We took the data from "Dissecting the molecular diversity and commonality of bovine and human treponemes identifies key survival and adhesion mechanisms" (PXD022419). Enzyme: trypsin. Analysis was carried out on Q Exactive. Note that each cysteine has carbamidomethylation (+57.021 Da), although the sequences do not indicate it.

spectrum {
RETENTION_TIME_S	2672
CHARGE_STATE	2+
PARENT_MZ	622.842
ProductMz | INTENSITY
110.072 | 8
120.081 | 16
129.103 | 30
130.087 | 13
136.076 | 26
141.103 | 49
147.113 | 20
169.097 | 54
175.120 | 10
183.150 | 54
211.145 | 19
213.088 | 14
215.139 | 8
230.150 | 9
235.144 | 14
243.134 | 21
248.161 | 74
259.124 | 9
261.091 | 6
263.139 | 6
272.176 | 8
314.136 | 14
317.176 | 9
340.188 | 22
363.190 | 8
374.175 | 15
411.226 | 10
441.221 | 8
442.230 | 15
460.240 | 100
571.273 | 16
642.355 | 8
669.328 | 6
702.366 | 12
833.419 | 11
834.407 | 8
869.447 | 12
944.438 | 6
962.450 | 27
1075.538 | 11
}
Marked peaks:
* 175.120 = y1
* 441.221 = y3
* 669.328 = y5
* 869.447 = y7
* 263.139 = b2
* 235.144 = a2
* 110.072 = imm H
* 136.076 = imm Y
Hits:
1. VYLSILDHER - 0.90
Mods: none; Bonds covered: 5 of 9; Source protein: CTP synthase (pyrG, A0AA87NRH1); Position in protein: 96-105
Likely also present: APIEMLEPDTK (2+), giving y1 147.113, b2 169.097, y2 248.161, y3 363.190, b4 411.226, y4 460.240, y6 702.366, y8 962.450, y9 1075.538